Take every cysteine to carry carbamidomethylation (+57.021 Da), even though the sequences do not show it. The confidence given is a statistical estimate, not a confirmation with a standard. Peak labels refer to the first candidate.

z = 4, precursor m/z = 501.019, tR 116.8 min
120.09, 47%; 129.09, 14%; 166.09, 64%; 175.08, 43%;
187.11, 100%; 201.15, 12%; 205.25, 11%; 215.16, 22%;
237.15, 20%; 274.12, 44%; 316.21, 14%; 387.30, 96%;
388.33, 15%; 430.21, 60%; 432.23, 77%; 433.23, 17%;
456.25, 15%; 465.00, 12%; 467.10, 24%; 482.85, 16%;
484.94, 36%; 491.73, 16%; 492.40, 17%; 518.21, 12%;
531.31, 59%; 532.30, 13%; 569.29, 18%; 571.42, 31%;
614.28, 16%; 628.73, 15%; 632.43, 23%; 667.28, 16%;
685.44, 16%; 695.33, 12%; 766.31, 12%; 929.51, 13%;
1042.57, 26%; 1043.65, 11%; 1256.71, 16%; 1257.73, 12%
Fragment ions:
- 432.23: y4
- 531.31: y5
- 632.43: y6
- 215.16: b2
- 929.51: b8
- 1042.57: b9
- 571.42: b10++
- 1256.71: b11
- 685.44: b12++
- 129.09: y1-H2O
- 614.28: y6-H2O
- 187.11: a2
- 433.23: y4 isotope
- 532.30: y5 isotope
- 1043.65: b9 isotope
- 1257.73: b11 isotope
Candidate: TIDDLKDQIVDLTVGNNK
Confidence in the match: fairly high
Mods: none | Molecular formula: C85H145N23O32 | Calculated mass: 2000.0426 Da | Bond coverage: 8 of 17 | From protein: Keratin, type I cytoskeletal 9 (KRT9, P35527) | Location: 207-224 | Organism: Homo sapiens | Cleavage: one end was not made by the enzyme

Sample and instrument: Taxonomy: Homo sapiens. Experimental condition: material: neuron-derived exosomes from blood plasma; clinical group: Parkinson disease; extract: L1CAM immunocapture, S-trap tryptic digest. Protein cleavage by trypsin. Fragmentation by HCD; spectra measured on Orbitrap Fusion. Expect fragment mass errors of up to 0.5 m/z.